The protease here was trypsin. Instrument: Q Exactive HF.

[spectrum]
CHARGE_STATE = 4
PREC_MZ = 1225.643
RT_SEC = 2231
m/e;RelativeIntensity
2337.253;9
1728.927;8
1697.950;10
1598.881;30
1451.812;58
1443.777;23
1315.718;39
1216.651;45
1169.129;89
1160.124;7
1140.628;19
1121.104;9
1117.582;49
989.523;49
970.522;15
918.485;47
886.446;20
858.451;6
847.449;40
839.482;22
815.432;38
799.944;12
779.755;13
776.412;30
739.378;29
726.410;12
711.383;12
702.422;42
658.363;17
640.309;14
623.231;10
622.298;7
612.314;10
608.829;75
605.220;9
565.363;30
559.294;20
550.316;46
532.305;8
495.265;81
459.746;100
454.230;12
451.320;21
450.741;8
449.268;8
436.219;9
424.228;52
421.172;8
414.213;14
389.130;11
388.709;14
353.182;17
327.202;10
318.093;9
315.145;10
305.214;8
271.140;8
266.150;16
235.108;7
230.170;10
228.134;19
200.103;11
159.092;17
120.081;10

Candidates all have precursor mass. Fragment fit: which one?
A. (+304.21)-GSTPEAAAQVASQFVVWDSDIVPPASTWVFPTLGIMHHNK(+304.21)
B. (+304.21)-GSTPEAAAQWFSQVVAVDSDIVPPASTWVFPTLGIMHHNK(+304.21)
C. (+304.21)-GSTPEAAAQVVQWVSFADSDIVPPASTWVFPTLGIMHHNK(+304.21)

Select C ((+304.21)-GSTPEAAAQVVQWVSFADSDIVPPASTWVFPTLGIMHHNK(+304.21)).

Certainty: 99%
Peak identities: imm F at 120.08 | imm W at 159.09 | AQ internal at 200.10 | QV internal at 228.13 | SF internal at 235.11 | PPA internal at 266.15 | AAQ internal at 271.14 | intact tag at 305.21 | QW internal at 315.15 | DSD internal at 318.09 | QVV internal at 327.20 | PPAS internal at 353.18 | ADSD internal at 389.13 | VQW internal at 414.21 | SFAD internal at 421.17 | b(2) at 449.27 | y(1) at 451.32 | PPAST internal at 454.23 | b(3)-H2O at 532.31 | b(3) at 550.32 | y(2) at 565.36 | PPASTW internal at 640.31 | y(3) at 702.42 | y(10)^2 at 726.41 | b(5) at 776.41 | y(18)^3 at 779.76 | y(11)^2 at 799.94 | y(4) at 839.48 | b(6) at 847.45 | b(7) at 918.49 | y(5) at 970.52 | b(8) at 989.52 | b(9) at 1117.58 | y(7) at 1140.63 | y(18)-H2O^2 at 1160.12 | y(18)^2 at 1169.13 | b(10) at 1216.65 | b(11) at 1315.72 | b(12) at 1443.78 | y(10) at 1451.81 | y(11) at 1598.88 | y(12) at 1697.95 | b(14) at 1728.93 | y(18) at 2337.25